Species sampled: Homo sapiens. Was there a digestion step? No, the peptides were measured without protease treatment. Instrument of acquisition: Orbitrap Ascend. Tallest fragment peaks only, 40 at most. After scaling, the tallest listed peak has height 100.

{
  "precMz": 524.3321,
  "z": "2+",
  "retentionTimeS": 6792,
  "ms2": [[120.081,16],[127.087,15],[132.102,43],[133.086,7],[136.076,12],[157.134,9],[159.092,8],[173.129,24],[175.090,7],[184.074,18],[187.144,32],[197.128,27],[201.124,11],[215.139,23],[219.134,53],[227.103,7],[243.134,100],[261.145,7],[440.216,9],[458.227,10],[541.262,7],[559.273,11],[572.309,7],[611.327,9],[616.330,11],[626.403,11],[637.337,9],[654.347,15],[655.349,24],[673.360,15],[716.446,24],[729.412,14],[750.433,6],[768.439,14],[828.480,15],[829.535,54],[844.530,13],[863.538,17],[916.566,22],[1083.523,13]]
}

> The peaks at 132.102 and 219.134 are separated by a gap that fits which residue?
The gap amounts to 87.032; the matching residue is serine (S) at residue mass 87.032.

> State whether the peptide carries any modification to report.
No, none to report.

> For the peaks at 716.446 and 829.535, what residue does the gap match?
The spacing comes out at 113.089. That corresponds to leucine or isoleucine (L/I), residue mass 113.084.

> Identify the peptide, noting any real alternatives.
* ALLRYVLSI (confidence 0.98)

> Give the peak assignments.
b7 829.535; y2 219.134; y1 132.102; b6 716.446; b8 916.566; y7 863.538; imm Y 136.076; y2-H2O 201.124; a2 157.134